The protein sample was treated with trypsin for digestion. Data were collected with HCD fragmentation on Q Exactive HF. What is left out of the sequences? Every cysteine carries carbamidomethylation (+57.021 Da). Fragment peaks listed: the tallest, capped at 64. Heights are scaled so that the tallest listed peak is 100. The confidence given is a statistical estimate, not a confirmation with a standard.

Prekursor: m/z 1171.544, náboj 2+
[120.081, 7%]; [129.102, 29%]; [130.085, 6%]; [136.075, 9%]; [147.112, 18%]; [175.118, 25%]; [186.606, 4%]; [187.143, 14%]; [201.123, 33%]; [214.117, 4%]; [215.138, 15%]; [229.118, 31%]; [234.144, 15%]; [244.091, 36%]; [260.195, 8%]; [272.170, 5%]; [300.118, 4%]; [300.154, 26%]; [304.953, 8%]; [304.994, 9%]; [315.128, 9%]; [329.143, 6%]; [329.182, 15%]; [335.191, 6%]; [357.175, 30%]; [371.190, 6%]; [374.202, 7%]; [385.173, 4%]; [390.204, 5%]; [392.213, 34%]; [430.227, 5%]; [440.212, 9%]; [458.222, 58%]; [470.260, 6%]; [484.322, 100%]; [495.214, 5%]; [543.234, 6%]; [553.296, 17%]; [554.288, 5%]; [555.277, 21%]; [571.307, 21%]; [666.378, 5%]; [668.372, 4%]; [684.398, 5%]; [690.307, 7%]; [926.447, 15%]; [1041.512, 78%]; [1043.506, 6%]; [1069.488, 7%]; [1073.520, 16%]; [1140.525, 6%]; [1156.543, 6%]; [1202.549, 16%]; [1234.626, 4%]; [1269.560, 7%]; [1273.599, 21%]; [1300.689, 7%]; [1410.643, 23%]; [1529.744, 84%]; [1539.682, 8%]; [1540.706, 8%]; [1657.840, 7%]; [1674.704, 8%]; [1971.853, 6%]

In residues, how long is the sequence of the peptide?
The peptide has 22 residues.

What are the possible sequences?
DIAAGDFIEHAEFSGNLYGTSK
P(correct): 0.99

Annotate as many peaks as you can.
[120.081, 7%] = F immonium; [129.102, 29%] = y1-H2O; [130.085, 6%] = y1-NH3; [136.075, 9%] = Y immonium; [147.112, 18%] = y1; [175.118, 25%] = ?; [186.606, 4%] = ?; [187.143, 14%] = ?; [201.123, 33%] = a2; [214.117, 4%] = ?; [215.138, 15%] = ?; [229.118, 31%] = b2; [234.144, 15%] = y2; [244.091, 36%] = internal-AGD; [260.195, 8%] = ?; [272.170, 5%] = ?; [300.118, 4%] = ?; [300.154, 26%] = b3; [304.953, 8%] = ?; [304.994, 9%] = ?; [315.128, 9%] = internal-AAGD; [329.143, 6%] = ?; [329.182, 15%] = ?; [335.191, 6%] = y3; [357.175, 30%] = ?; [371.190, 6%] = b4; [374.202, 7%] = y4-H2O; [385.173, 4%] = ?; [390.204, 5%] = ?; [392.213, 34%] = y4; [430.227, 5%] = ?; [440.212, 9%] = ?; [458.222, 58%] = ?; [470.260, 6%] = ?; [484.322, 100%] = ?; [495.214, 5%] = ?; [543.234, 6%] = b6; [553.296, 17%] = ?; [554.288, 5%] = ?; [555.277, 21%] = y5; [571.307, 21%] = ?; [666.378, 5%] = ?; [668.372, 4%] = y6; [684.398, 5%] = ?; [690.307, 7%] = b7; [926.447, 15%] = y9; [1041.512, 78%] = ?; [1043.506, 6%] = ?; [1069.488, 7%] = b10; [1073.520, 16%] = y10; [1140.525, 6%] = b11; [1156.543, 6%] = ?; [1202.549, 16%] = y11; [1234.626, 4%] = ?; [1269.560, 7%] = b12; [1273.599, 21%] = y12; [1300.689, 7%] = ?; [1410.643, 23%] = y13; [1529.744, 84%] = ?; [1539.682, 8%] = y14; [1540.706, 8%] = ?; [1657.840, 7%] = ?; [1674.704, 8%] = b16; [1971.853, 6%] = ?

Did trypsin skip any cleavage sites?
None present.

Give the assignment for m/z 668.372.
m/z 668.372 is assigned as y6, that is, the last 6 residues (LYGTSK), charge 1+.